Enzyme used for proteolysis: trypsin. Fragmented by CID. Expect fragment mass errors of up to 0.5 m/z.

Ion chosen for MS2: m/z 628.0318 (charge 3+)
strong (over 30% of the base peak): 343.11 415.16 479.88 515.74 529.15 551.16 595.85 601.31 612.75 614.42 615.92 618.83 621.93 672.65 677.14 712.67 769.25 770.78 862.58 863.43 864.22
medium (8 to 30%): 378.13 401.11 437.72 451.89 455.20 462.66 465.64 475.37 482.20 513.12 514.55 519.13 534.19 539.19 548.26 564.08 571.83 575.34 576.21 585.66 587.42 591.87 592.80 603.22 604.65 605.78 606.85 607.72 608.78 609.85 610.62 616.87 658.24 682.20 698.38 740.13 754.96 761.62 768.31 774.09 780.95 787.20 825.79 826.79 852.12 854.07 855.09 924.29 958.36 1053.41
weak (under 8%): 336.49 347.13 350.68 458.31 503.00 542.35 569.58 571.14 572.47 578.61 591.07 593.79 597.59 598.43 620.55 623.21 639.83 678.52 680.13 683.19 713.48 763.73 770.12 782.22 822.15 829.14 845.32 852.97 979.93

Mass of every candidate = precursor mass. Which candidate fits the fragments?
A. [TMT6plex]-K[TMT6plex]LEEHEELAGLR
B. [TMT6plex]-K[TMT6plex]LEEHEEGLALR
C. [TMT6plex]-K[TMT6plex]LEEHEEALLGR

[TMT6plex]-K[TMT6plex]LEEHEEALLGR, option C.

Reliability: confident, 99%
Peak annotations:
ion	m/z
y4	458.31
y8++	462.66
b4++	479.88
y5	529.15
b10+++	551.16
b1	587.42
y10++	591.87
b6++	612.75
y6	658.24
a2	672.65
b9++	769.25
y8	924.29
y9	1053.41